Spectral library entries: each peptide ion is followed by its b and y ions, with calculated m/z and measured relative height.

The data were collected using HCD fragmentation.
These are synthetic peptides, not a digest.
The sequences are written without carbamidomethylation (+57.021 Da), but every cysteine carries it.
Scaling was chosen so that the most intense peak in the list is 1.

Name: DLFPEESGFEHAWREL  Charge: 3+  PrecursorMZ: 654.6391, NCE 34
[132.10,0.297] (y1)
[229.12,0.734] (b2)
[406.21,0.078] (y6(2+))
[417.25,0.125] (y3)
[572.78,0.094] (y9(2+))
[603.32,0.266] (y4)
[616.30,0.219] (y10(2+))
[674.36,0.422] (y5)
[680.82,0.281] (y11(2+))
[745.34,0.250] (y12(2+))
[793.87,1.000] (y13(2+))
[811.42,0.312] (y6)
[867.40,0.109] (y14(2+))
[940.46,0.141] (y7)
[1087.53,0.062] (y8)
[1144.55,0.109] (y9)
[1231.59,0.172] (y10)
[1360.63,0.062] (y11)

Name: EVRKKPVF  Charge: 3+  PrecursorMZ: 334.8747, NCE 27
[166.09,1.000] (y1)
[265.15,0.010] (y2)
[321.21,0.041] (b5(2+))
[362.21,0.010] (y3)
[369.73,0.052] (b6(2+))
[385.22,0.021] (b3)
[387.75,0.196] (y6(2+))
[419.27,0.330] (b7(2+))
[437.29,0.124] (y7(2+))
[490.30,0.021] (y4)
[513.31,0.031] (b4)
[641.41,0.113] (b5)

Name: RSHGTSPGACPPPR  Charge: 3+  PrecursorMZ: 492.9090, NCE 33
[175.12,0.040] (y1)
[185.12,0.020] (y3(2+))
[191.10,0.020] (b3(2+))
[219.61,0.030] (b4(2+))
[233.64,0.200] (y4(2+))
[244.14,0.020] (b2)
[270.14,0.050] (b5(2+))
[272.17,0.050] (y2)
[313.66,0.160] (y5(2+))
[369.22,0.210] (y3)
[381.20,0.050] (b3)
[390.69,0.370] (b8(2+))
[426.21,0.410] (y8(2+))
[438.22,0.040] (b4)
[466.28,1.000] (y4)
[469.73,0.020] (y9(2+))
[506.22,0.050] (b10(2+))
[539.27,0.070] (b5)
[626.30,0.530] (b6)
[697.35,0.090] (y6)
[754.37,0.220] (y7)
[780.37,0.100] (b8)
[851.42,0.420] (y8)
[938.45,0.020] (y9)
[1011.44,0.030] (b10)

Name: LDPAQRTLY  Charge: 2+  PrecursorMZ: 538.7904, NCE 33
[182.08,0.220] (y1)
[229.12,0.140] (b2)
[295.17,0.040] (y2)
[424.73,1.000] (y7(2+))
[482.25,0.010] (y8(2+))
[552.31,0.080] (y4)
[680.37,0.340] (y5)
[681.37,0.090] (b6)
[751.41,0.530] (y6)
[848.46,0.720] (y7)
[895.50,0.020] (b8)
[963.49,0.060] (y8)

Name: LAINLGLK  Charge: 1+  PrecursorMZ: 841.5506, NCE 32
[147.11,0.110] (y1)
[185.13,0.160] (b2)
[260.20,0.070] (y2)
[298.21,0.130] (b3)
[317.22,0.840] (y3)
[412.26,0.990] (b4)
[430.30,0.890] (y4)
[525.34,0.410] (b5)
[544.35,1.000] (y5)
[582.36,0.930] (b6)
[657.43,0.640] (y6)
[695.45,0.430] (b7)
[728.47,0.150] (y7)

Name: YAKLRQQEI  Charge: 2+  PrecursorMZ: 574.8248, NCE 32
[132.10,0.090] (y1)
[235.11,0.300] (b2)
[444.76,0.170] (b7(2+))
[457.77,0.920] (y7(2+))
[476.29,0.170] (b4)
[493.29,0.510] (y8(2+))
[509.28,0.570] (b8(2+))
[632.39,0.100] (b5)
[673.36,0.520] (y5)
[760.45,0.110] (b6)
[786.45,1.000] (y6)
[888.51,0.180] (b7)
[914.54,0.730] (y7)
[985.58,0.370] (y8)
[1017.55,0.090] (b8)